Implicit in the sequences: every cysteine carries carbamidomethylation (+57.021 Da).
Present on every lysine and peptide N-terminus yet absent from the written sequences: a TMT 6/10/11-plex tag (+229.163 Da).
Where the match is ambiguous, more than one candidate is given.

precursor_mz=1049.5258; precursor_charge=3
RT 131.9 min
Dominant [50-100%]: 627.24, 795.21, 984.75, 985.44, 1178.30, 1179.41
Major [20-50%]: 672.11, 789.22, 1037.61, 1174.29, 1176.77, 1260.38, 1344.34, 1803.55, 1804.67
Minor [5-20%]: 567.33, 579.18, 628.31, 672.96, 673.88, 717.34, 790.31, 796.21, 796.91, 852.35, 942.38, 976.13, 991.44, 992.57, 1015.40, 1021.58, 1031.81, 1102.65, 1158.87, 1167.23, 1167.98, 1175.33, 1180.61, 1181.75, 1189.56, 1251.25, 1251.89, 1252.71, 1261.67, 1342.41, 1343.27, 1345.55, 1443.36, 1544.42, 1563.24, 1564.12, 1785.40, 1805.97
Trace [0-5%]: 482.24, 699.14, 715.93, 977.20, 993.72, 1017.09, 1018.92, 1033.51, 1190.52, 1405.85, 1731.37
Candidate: EGYPLPYEPPATDGSPGPTPVPAPGPGSGR
Assignment confidence: 90%
Not ruled out: none
Chemical formula: C139[13C]4H213N34[15N]O45
Calculated monoisotopic mass: 3145.5559 Da
Precursor mass error: -0.1 ppm
Source protein: Disks large-associated protein 3 (Dlgap3, Q6PFD5)
Taxon: Mus musculus
Neutral mass: 3145.556 Da
Residues whose order the peaks leave open: E1-Y3, P4-L5, P6-E8, P9-A11, D13-G14, P16-G17, P18-T19, P20-V21, P22-A23, P24-R30
Peak assignments:
b3: 579.18
y7: 627.24
y7 iso1: 628.31
y15²⁺: 672.11
y16²⁺: 715.93
b5: 789.22
b5 iso1: 790.31
y9: 795.21
y9 iso1: 796.21
y19²⁺: 852.35
y22-H2O²⁺ or y22-NH3²⁺: 976.13
y22²⁺: 985.44
y11: 991.44
b18-H2O²⁺: 1018.92
b21-H2O²⁺ or b21-NH3²⁺: 1167.98
b21²⁺: 1176.77
b8: 1178.30
y13: 1189.56
y13 iso1: 1190.52
b23-H2O²⁺ or b23-NH3²⁺: 1251.89
b23²⁺: 1260.38
y15: 1343.27
b11: 1443.36
b12: 1544.42
b15: 1803.55
b15 iso1: 1804.67

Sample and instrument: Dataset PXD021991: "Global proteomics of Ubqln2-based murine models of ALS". Species in the dataset: Homo sapiens and Mus musculus. Conditions of this sample: material: hippocampus; tmt channels: Ubqln2 knockout and wild type littermates mixed; method: TMT10-plex SPS-MS3, Orbitrap Fusion; fraction: 10. Digestion protease: trypsin. The technique used to fragment the peptides was CID. Fragment m/z values are accurate only to about 0.5.